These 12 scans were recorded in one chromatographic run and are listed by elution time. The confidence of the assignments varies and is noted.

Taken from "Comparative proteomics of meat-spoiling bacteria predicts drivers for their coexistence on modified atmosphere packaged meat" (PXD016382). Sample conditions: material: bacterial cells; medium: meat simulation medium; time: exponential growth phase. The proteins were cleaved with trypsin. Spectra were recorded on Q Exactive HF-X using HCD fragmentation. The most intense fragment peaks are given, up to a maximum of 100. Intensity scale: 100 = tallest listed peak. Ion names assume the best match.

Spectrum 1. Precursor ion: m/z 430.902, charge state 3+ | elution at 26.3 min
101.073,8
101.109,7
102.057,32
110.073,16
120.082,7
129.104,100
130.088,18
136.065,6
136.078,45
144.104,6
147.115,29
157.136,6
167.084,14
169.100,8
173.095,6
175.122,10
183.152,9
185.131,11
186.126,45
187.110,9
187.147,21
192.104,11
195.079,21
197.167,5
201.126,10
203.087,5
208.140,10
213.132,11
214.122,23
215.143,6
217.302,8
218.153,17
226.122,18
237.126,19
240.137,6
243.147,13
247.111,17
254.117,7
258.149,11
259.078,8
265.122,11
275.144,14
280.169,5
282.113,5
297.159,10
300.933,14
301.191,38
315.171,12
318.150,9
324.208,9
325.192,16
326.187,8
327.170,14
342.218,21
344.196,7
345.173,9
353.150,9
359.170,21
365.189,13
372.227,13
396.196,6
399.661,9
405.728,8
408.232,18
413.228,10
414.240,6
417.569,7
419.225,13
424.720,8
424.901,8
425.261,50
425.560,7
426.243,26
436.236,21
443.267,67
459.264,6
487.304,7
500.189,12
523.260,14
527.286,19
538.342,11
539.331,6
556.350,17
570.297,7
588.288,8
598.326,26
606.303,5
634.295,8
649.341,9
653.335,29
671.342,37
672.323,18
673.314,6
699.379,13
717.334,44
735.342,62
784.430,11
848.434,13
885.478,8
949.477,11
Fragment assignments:
- y1 +K, 147.12
- y2 +A, 218.15
- y3 +M(ox), 365.19
- y4 +A, 436.24
- y5 +S, 523.26
- y6 +T(-h2o), 606.30
- y7 +E, 735.34
- y8 +I, 848.43
- y8^2, 424.72
- y9 +T, 949.48
- b2 +KN, 243.15
- b3 +V, 342.22
- b4 +T, 443.27
- b5 +I, 556.35
- y1-18, 129.10
- y1-17, 130.09
- y2-17, 201.13
- y3-64, 301.19
- y4-64, 372.23
- y5-64, 459.26
- y6-18, 588.29
- y7-64, 671.34
- y7-18, 717.33
- y7-18^2, 359.17
- y8-64, 784.43
- y9-64, 885.48
- b2-17, 226.12
- b3-18, 324.21
- b3-17, 325.19
- b4-18, 425.26
- b4-17, 426.24
- b4-18^2, 213.13
- b5-18, 538.34
- b5-17, 539.33
- b8-18^2, 419.23
- a1, 101.11
- parent-18^3, 424.90
- internal NVT-18, 297.16
- internal NVT, 315.17
- E immonium, 102.06
Potential peptides:
* KNVTIET(-h2o)SAM(ox)AK - 85%
Modifications: dehydration on T7 and oxidation on M10 | Bonds covered: 10 of 11 | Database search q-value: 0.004

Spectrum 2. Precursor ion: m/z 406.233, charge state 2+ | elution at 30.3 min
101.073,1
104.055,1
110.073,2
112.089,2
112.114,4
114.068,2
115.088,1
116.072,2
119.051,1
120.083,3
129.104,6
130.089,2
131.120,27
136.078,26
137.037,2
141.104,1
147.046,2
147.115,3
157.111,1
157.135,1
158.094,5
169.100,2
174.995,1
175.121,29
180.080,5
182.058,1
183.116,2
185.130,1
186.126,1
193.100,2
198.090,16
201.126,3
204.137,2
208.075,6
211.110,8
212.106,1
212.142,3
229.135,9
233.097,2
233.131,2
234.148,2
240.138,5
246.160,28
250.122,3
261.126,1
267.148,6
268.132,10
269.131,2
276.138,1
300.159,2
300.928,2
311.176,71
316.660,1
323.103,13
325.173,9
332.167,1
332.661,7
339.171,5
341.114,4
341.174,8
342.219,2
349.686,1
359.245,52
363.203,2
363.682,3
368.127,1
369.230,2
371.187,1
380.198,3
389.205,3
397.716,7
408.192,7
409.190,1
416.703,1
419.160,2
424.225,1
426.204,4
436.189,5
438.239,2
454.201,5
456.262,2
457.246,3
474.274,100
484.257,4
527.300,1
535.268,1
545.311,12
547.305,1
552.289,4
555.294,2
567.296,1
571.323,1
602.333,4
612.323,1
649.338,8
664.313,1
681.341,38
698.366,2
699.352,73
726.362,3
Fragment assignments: nothing assigned
Potential peptides: unidentified

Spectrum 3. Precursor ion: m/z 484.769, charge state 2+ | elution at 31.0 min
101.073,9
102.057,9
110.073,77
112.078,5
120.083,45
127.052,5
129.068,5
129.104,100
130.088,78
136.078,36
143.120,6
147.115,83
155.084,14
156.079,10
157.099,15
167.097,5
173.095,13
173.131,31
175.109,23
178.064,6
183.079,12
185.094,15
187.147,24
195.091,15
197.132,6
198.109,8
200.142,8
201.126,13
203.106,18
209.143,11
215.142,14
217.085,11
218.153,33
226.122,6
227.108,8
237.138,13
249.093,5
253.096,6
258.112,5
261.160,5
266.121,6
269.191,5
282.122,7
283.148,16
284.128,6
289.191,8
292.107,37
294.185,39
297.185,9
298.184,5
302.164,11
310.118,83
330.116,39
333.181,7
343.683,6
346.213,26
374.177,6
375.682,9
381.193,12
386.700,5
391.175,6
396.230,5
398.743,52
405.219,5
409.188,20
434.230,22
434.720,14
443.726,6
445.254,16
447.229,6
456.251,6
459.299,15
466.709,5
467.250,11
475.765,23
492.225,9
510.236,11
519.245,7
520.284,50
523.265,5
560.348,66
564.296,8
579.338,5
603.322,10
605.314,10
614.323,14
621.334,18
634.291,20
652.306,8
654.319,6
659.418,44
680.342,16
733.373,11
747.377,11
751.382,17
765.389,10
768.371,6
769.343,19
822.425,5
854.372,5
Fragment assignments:
- y1 +K, 147.12
- y2 +A, 218.15
- y3 +A, 289.19
- y4 +G, 346.21
- y5 +I, 459.30
- y6 +T, 560.35
- y7 +V, 659.42
- y8^2 +H, 398.74
- b3 +GDH, 310.12
- b4 +V, 409.19
- b5 +T, 510.24
- b7 +IG, 680.34
- b8 +A, 751.38
- b9 +A, 822.43
- y1-18, 129.10
- y1-17, 130.09
- y2-18, 200.14
- y2-17, 201.13
- b3-18, 292.11
- b4-18, 391.18
- b5-18, 492.23
- b6-18, 605.31
- b8-18, 733.37
- a3, 282.12
- a4, 381.19
- parent-18^2, 475.77
- internal GA-28, 101.07
- internal GA, 129.07
- internal TI-28, 187.15
- internal TI-18, 197.13
- internal HV-28, 209.14
- internal TI, 215.14
- internal HV, 237.14
- internal DH, 253.10
- H immonium, 110.07
Potential peptides:
* GDHVTIGAAK - 99%
Modifications: none | Bonds covered: 8 of 9 | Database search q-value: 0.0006

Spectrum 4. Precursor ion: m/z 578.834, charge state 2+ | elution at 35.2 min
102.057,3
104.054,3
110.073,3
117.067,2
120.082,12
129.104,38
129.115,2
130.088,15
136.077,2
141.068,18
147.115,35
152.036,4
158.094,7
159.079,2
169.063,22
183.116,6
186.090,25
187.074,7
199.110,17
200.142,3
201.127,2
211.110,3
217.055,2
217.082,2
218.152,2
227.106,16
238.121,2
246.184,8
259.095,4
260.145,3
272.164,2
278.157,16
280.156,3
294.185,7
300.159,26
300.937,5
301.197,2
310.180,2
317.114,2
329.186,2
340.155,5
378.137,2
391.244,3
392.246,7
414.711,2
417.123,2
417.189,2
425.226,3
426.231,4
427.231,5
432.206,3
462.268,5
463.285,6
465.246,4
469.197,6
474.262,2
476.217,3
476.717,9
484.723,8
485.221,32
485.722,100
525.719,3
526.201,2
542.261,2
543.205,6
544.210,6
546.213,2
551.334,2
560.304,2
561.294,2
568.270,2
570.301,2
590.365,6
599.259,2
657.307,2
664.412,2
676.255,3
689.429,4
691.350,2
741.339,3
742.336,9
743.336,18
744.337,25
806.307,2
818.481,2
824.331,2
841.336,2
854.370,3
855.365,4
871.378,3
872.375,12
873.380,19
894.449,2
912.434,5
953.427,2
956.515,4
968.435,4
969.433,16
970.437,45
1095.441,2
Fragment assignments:
- y1 +K, 147.12
- y2 +Y, 310.18
- y6, 664.41
- y8 +EY, 956.52
- b2 +AK, 200.14
- b3 +E, 329.19
- y1-18, 129.10
- y1-17, 130.09
- b2-17, 183.12
- E immonium, 102.06
- Y immonium, 136.08
Potential peptides:
* AKEYIAAVYK selected as M+1 - 40%

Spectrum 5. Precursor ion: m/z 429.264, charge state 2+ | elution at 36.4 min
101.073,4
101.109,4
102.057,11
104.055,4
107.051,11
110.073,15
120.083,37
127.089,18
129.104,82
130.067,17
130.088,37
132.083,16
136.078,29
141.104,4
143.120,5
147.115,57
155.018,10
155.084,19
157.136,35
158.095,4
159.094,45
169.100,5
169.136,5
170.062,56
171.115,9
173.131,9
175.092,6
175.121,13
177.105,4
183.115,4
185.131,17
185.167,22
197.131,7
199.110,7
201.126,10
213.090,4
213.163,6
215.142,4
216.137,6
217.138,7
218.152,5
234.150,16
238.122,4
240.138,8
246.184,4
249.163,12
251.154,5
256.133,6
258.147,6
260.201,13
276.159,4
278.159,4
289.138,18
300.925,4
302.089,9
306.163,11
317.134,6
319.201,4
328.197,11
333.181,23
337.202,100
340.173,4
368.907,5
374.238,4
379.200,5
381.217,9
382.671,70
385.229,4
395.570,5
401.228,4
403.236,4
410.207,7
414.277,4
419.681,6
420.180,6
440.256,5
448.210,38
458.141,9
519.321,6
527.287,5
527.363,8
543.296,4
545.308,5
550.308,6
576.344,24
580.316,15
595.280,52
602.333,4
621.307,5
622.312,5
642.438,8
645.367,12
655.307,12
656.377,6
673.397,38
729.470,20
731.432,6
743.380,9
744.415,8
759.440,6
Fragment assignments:
- y1 +K, 147.12
- y2 +V, 246.18
- y5 +TTA, 519.32
- y6 +G, 576.34
- y7 +P, 673.40
- y7^2, 337.20
- b2 +LA, 185.13
- b5 +PGT, 440.26
- y1-18, 129.10
- y1-17, 130.09
- y4-17^2, 201.13
- y7-18^2, 328.20
- a2, 157.14
- internal PGT-18, 238.12
- internal PGT, 256.13
- internal PGTTAV, 527.29
- K immonium, 101.11
Potential peptides:
* LAPGTTAVK - 99%
Modifications: none | Bonds covered: 6 of 8 | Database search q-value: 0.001

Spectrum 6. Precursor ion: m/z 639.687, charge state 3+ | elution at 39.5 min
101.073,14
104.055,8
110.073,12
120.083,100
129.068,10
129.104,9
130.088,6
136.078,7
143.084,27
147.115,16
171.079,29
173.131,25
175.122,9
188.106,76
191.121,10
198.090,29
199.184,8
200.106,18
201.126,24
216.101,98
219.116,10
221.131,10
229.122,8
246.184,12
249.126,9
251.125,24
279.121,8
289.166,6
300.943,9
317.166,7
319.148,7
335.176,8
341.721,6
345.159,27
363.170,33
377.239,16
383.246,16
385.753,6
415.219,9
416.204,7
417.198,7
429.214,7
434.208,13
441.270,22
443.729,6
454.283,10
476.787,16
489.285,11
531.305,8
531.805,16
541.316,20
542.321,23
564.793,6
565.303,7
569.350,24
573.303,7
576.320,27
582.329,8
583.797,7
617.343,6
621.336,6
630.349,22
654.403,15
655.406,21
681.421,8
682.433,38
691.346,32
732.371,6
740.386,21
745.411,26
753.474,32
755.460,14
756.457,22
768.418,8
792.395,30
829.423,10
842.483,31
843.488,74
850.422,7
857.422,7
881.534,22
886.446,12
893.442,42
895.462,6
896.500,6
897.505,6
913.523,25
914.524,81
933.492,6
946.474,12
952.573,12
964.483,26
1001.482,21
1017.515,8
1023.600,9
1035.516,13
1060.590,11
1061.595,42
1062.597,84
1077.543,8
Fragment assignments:
- y1 +R, 175.12
- y2 +N, 289.17
- y4 +SI, 489.29
- y5 +S, 576.32
- y6 +D, 691.35
- y7 +T, 792.40
- y8 +T, 893.44
- y9 +A, 964.48
- y10 +A, 1035.52
- b5, 569.35
- b6 +L, 682.43
- b6^2, 341.72
- b7 +A, 753.47
- b7^2, 377.24
- b8 +Q, 881.53
- b8^2, 441.27
- b9 +A, 952.57
- b9^2, 476.79
- b10 +A, 1023.60
- y9-18, 946.47
- y10-18, 1017.52
- b2-17^2, 120.08
- Q immonium, 101.07
Potential peptides:
* VRDVVLAQAATTDSSINR selected as M+1 - 99%
Modifications: none | Bonds covered: 12 of 17 | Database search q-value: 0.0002

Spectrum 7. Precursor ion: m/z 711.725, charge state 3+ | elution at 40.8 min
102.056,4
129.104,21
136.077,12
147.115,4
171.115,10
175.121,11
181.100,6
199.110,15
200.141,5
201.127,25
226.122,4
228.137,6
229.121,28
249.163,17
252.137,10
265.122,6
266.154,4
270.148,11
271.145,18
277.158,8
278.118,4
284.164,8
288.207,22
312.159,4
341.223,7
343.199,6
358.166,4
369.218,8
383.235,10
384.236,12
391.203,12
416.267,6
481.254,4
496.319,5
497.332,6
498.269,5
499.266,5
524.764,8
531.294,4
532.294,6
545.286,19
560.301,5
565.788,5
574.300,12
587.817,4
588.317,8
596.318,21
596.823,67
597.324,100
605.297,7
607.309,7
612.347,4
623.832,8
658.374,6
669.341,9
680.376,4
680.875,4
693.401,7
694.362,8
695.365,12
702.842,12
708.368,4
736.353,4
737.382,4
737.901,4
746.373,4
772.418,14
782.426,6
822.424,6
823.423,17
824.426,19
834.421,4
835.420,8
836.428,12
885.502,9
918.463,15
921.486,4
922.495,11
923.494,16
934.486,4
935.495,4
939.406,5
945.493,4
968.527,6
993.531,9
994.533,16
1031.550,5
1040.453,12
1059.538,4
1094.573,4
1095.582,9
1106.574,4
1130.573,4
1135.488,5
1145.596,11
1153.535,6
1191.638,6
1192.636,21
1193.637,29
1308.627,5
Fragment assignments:
- y1 +R, 175.12
- y6, 545.29
- y7 +I, 658.37
- y8 +N, 772.42
- y9 +L, 885.50
- b2 +KA, 200.14
- b6, 708.37
- b7 +Q, 836.43
- b9^2 +PD, 524.76
- b10^2 +V, 574.30
- b11^2 +V, 623.83
- b12^2 +L, 680.38
- y19-17^2, 993.53
- b5-18^2, 277.16
- b10-17, 1130.57
- b10-17^2, 565.79
- E immonium, 102.06
- b12^2 isotope, 680.88
Potential peptides:
* KAIEEHQPDVVLNIGQAGGR selected as M+2 - 90%
Modifications: none | Bonds covered: 10 of 19 | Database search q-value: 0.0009

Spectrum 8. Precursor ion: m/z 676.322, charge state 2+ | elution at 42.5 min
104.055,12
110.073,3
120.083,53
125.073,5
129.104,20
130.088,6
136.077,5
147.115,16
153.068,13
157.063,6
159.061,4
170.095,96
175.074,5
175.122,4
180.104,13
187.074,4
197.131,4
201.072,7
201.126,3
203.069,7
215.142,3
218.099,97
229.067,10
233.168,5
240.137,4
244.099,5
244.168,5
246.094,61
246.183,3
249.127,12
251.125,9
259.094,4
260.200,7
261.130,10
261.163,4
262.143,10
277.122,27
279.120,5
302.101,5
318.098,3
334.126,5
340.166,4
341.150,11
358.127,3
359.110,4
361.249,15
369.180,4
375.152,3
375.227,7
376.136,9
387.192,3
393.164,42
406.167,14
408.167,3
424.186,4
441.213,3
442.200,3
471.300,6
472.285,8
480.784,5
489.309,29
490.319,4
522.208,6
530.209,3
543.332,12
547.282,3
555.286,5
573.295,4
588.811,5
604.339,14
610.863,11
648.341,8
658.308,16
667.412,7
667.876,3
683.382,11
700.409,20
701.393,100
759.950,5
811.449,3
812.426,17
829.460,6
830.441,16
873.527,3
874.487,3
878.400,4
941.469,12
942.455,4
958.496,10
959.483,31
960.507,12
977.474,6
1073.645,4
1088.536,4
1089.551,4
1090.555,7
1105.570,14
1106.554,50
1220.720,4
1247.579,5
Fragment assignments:
- y1 +K, 147.12
- y2 +I, 260.20
- y3 +T, 361.25
- y4 +Q, 489.31
- y5 +N(deam), 604.34
- y6 +P, 701.39
- y7 +E, 830.44
- y8 +E, 959.48
- y9 +F, 1106.55
- b2 +NM, 246.09
- b3 +F, 393.16
- b4 +E, 522.21
- y1-18, 129.10
- y1-17, 130.09
- y4-18, 471.30
- y4-17, 472.29
- y6-18, 683.38
- y7-18, 812.43
- y8-18, 941.47
- y8-17, 942.46
- y9-18, 1088.54
- b2-17, 229.07
- b3-18, 375.15
- b3-17, 376.14
- a2, 218.10
- internal TI-18, 197.13
- internal TI, 215.14
- internal FE-28, 249.13
- internal MF-28, 251.13
- internal EE, 259.09
- internal FE, 277.12
- internal MF, 279.12
- internal PN(deam)Q, 341.15
- internal FEE, 406.17
- internal MFE, 408.17
- internal PN(deam)QT, 442.20
- internal PN(deam)QTI, 555.29
- M immonium, 104.06
- F immonium, 120.08
Potential peptides:
* NMFEEPN(deam)QTIK - 50%
* NMFEEPN(deam)QTLK - 50%
Mass alone cannot separate the I and L versions.

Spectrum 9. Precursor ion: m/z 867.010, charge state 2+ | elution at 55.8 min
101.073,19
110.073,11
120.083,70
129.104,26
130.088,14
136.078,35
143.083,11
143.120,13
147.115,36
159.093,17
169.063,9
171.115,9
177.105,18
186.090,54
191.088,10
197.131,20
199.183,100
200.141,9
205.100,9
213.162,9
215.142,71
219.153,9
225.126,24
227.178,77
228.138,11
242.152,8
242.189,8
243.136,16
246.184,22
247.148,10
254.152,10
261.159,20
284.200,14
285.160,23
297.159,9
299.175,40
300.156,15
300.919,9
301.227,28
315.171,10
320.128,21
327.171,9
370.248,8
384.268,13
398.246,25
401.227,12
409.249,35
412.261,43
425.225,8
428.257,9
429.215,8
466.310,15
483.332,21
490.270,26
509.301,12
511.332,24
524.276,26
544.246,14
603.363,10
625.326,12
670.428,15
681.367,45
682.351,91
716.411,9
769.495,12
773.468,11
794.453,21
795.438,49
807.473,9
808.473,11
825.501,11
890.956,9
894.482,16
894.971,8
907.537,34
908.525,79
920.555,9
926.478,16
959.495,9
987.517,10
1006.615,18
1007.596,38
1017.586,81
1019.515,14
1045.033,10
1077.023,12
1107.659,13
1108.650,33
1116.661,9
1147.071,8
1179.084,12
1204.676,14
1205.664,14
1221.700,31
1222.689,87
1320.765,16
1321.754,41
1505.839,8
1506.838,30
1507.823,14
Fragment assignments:
- y1 +K, 147.12
- y2 +V, 246.18
- y3 +Y, 409.25
- y4 +N(deam), 524.28
- y5 +T, 625.33
- y6 +G, 682.35
- y7 +I, 795.44
- y8 +L, 908.53
- y9 +V, 1007.60
- y10 +T, 1108.65
- y11 +N, 1222.69
- y12 +V, 1321.75
- y14 +GQ, 1506.84
- b2 +LL, 227.18
- b3 +G, 284.20
- b4 +Q, 412.26
- b5 +V, 511.33
- b8 +NTV, 825.50
- y1-18, 129.10
- y1-17, 130.09
- y11-18, 1204.68
- y11-17, 1205.66
- y13-18^2, 716.41
- b8-17, 808.47
- a2, 199.18
- a4, 384.27
- a5, 483.33
- internal GQV, 285.16
- internal VNT-18, 297.16
- internal LGQ, 299.18
- internal VNT, 315.17
- internal LGQV, 398.25
- internal NTVL, 428.26
- Q immonium, 101.07
- Y immonium, 136.08
Potential peptides:
* LLGQVNTVLIGTN(deam)YVK - 99%
Modifications: deamidation on N13 | Bonds covered: 14 of 15 | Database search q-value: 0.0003

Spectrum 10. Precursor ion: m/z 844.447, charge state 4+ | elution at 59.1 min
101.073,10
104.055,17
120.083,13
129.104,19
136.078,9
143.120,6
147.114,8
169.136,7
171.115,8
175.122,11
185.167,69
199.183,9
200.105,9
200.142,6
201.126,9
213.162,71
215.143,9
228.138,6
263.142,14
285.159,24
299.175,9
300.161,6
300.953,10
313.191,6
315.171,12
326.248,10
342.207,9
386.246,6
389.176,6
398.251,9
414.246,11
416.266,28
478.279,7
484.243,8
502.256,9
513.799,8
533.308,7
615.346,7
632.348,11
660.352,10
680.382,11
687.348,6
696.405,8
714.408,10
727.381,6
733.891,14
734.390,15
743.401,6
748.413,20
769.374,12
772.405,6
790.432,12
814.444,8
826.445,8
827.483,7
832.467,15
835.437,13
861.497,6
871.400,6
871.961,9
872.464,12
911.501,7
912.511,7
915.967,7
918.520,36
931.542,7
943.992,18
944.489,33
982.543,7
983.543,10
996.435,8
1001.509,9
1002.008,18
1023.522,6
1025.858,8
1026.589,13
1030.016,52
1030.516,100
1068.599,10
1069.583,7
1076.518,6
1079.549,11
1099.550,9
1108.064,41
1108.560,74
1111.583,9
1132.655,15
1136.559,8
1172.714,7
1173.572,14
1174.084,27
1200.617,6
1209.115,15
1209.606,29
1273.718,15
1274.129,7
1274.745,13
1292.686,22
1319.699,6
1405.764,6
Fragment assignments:
- y1 +R, 175.12
- y4 +GIA, 416.27
- y6 +TD, 632.35
- y8 +TV, 832.47
- y9 +V, 931.54
- y10 +H, 1068.60
- y13 +GGH, 1319.70
- y13^2, 660.35
- y14^2 +F, 733.89
- y15^2 +L, 790.43
- y16^2 +Y, 871.96
- y18^2 +GS, 943.99
- y19^2 +D, 1001.51
- y20^2 +G, 1030.02
- y21^2 +V, 1079.55
- y22^2 +G, 1108.06
- y23^2 +M, 1173.57
- y24^2 +A, 1209.12
- b2 +IV, 213.16
- b3 +L, 326.25
- b7, 714.41
- b10 +LQA, 1026.59
- y8-18, 814.44
- y22-17^2, 1099.55
- b7-18, 696.41
- a2, 185.17
- internal DAL, 300.16
- internal ALQ, 313.19
- internal GGHH, 389.18
- Q immonium, 101.07
- M immonium, 104.06
- F immonium, 120.08
- Y immonium, 136.08
- y14^2 isotope, 734.39
- y16^2 isotope, 872.46
- y18^2 isotope, 944.49
- y19^2 isotope, 1002.01
- y20^2 isotope, 1030.52
- y22^2 isotope, 1108.56
- y23^2 isotope, 1174.08
Potential peptides:
* IVLTTDALQAMGVGDGSYLFGGHHVTVTDGIAR selected as M+3 - 99%
Modifications: none | Bonds covered: 20 of 32 | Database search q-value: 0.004

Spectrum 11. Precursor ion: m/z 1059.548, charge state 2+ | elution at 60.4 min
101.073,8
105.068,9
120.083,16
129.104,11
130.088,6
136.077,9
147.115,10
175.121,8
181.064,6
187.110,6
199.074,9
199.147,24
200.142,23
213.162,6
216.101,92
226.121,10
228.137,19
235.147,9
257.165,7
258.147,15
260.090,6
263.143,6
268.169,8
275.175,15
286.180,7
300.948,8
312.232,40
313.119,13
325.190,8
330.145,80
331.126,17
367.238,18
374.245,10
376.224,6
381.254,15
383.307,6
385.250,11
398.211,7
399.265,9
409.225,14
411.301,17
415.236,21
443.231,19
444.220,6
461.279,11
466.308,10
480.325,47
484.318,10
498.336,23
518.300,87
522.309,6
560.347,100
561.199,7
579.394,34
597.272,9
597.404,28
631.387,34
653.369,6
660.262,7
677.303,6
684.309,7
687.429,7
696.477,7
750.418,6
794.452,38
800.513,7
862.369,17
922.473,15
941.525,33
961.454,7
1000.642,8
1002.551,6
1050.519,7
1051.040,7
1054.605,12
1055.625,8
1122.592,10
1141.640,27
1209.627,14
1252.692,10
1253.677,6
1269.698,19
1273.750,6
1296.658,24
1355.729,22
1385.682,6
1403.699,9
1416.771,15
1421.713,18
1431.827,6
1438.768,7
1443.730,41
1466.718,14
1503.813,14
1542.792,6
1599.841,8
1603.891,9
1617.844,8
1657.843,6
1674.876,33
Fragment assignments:
- y1 +K, 147.12
- y2 +Q, 275.18
- y3 +V, 374.25
- y4 +S, 461.28
- y5 +G, 518.30
- y6 +I, 631.39
- y7 +Y, 794.45
- y8 +F, 941.53
- y9 +L, 1054.61
- y10 +S, 1141.64
- y11 +Q, 1269.70
- y12 +F, 1416.77
- y13 +S, 1503.81
- y14 +N, 1617.84
- y15 +G, 1674.88
- b2 +SQ, 216.10
- b3 +N, 330.15
- b4 +I, 443.23
- y1-18, 129.10
- y1-17, 130.09
- y2-18, 257.17
- y2-17, 258.15
- y14-18, 1599.84
- y15-17, 1657.84
- b2-17, 199.07
- b3-17, 313.12
- b6-17, 597.27
- b7-17, 684.31
- a4, 415.24
- internal SV, 187.11
- internal NI-28, 200.14
- internal NI, 228.14
- Q immonium, 101.07
- F immonium, 120.08
- Y immonium, 136.08
Potential peptides:
* SQNIGNSFQSLFYIGSVQK selected as M+1 - 95%
Modifications: none | Bonds covered: 17 of 18 | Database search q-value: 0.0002

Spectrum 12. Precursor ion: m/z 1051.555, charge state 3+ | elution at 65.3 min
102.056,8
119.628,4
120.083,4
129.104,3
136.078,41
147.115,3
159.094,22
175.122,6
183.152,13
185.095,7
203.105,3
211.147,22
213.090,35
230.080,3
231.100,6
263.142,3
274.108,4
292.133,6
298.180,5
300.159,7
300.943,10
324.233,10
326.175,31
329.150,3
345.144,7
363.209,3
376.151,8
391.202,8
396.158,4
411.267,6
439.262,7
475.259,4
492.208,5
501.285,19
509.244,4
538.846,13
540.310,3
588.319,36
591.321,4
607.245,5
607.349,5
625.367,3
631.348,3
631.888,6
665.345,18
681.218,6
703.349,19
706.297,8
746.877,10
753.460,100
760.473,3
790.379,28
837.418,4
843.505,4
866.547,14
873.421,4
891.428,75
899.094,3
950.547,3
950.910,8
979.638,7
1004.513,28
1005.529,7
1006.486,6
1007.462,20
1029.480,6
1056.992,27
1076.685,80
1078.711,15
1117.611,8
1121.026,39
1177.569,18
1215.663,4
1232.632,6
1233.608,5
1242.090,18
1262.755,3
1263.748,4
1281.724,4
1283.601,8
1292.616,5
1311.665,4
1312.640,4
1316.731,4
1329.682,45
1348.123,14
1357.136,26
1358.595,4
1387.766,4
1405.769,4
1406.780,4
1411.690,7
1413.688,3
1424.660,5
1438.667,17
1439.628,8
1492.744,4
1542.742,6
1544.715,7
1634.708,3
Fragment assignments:
- y1 +K, 147.12
- y7, 753.46
- y8 +I, 866.55
- y9 +I, 979.64
- y10 +P, 1076.69
- y10^2, 538.85
- y11 +W, 1262.76
- y11^2, 631.89
- b3 +SGE, 274.11
- b4 +A, 345.14
- b5 +F, 492.21
- b6 +D, 607.25
- b13, 1411.69
- b14 +M, 1542.74
- y1-18, 129.10
- b19-17^2, 1029.48
- internal IEG, 300.16
- internal PII, 324.23
- internal PPIEGI, 607.35
- E immonium, 102.06
- F immonium, 120.08
- Y immonium, 136.08
- W immonium, 159.09
- y11 isotope, 1263.75
Potential peptides:
* SGEAFDVSYDKLVMTTGSWPIIPPIEGIK selected as M+2 - 99%
Modifications: none | Bonds covered: 12 of 28 | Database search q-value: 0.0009